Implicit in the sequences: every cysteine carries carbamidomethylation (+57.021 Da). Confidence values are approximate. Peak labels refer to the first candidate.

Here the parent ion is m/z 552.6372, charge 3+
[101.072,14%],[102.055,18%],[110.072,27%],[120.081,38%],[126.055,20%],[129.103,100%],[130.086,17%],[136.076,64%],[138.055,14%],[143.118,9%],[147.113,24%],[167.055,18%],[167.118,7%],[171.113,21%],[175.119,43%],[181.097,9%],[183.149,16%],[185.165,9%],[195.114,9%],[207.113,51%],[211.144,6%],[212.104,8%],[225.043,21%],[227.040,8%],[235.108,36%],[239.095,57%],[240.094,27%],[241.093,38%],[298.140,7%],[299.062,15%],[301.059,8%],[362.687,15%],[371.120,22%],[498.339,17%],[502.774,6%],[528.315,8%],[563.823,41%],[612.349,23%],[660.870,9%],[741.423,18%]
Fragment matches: y1-H2O (129.103), Y immonium (136.076), a2 (207.113), y11++ (563.823), b2 (235.108), H immonium (110.072), y1 (147.113), y12++ (612.349), y1-NH3 (130.086), y13++ (660.870), y5 (528.315)
Ranking: {"AYTPPPPLGPHPNLGK": "very likely, 90%"}
Modified residues: none
Precursor error: +4.0 ppm
Bond coverage: 6 of 15
Source protein: Probable helicase with zinc finger domain (HELZ, P42694)
Position in protein: 1161-1176
Taxon: Homo sapiens
Precursor neutral mass: 1654.890 Da
Stretches of unproven order: A1-Y2, P6-H11, P12-G15

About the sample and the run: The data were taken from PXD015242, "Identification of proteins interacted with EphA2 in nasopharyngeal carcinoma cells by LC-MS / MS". The sample is from Homo sapiens. Sample details: strain: 5-8F nasopharyngeal carcinoma cell line; material: cell lysate; health: nasopharyngeal carcinoma; extract: anti-EphA2 co-immunoprecipitate, SDS-PAGE in-gel tryptic digest. Peptides were generated by digestion with trypsin. Recorded with HCD fragmentation (instrument: Q Exactive).